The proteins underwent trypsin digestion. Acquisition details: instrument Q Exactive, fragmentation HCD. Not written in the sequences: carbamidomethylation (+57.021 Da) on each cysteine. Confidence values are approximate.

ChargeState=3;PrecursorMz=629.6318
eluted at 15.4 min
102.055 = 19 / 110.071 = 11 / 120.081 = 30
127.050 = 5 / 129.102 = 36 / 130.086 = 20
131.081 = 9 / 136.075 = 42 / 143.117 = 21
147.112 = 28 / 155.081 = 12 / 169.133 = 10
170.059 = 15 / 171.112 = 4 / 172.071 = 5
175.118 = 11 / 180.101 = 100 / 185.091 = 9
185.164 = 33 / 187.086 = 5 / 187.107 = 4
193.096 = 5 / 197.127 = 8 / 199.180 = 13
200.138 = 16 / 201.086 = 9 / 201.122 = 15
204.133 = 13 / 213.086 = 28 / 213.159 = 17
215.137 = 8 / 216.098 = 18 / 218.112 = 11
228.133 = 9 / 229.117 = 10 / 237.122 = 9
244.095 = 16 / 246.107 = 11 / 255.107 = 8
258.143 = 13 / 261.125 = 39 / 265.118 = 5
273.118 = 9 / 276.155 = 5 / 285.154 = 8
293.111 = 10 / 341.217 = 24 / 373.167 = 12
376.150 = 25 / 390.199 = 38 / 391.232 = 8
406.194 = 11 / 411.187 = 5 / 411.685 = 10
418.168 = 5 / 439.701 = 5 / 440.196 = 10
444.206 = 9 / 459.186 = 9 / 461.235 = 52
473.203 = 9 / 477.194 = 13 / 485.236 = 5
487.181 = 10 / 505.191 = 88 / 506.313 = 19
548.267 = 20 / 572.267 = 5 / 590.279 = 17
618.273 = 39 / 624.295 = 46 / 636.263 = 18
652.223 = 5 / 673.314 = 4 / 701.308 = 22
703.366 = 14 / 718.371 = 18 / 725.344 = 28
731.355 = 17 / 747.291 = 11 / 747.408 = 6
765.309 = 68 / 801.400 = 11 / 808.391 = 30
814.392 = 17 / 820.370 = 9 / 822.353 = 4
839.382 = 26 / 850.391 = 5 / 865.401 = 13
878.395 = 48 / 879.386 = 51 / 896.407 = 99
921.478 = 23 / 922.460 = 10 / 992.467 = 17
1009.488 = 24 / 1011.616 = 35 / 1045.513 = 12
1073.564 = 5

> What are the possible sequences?
LM(+15.99)PDYEILGNTYANEK
Confidence: 99%

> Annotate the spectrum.
147.112 is y1, 276.155 is y2, 390.199 is y3, 461.235 is y4, 624.295 is y5, 725.344 is y6, 839.382 is y7, 896.407 is y8, 1009.488 is y9, 261.125 is b2, 473.203 is b4, 636.263 is b5, 765.309 is b6, 878.395 is b7, 129.102 is y1-H2O, 130.086 is y1-NH3, 258.143 is y2-H2O, 373.167 is y3-NH3, 444.206 is y4-NH3, 822.353 is y7-NH3, 411.187 is y7-H2O^2, 411.685 is y7-NH3^2, 879.386 is y8-NH3, 439.701 is y8-H2O^2, 440.196 is y8-NH3^2, 992.467 is y9-NH3, 197.127 is b2-CH4SO, 572.267 is b5-CH4SO, 701.308 is b6-CH4SO, 747.291 is b6-H2O, 814.392 is b7-CH4SO, 255.107 is int GNT-H2O, 273.118 is int GNT, 285.154 is int LGN, 376.150 is int PDY, 406.194 is int YEI, 505.191 is int PDYE, 618.273 is int PDYEI, 731.355 is int PDYEIL, 102.055 is imm(E), 136.075 is imm(Y)

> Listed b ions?
b2, b4, b5, b6 and b7.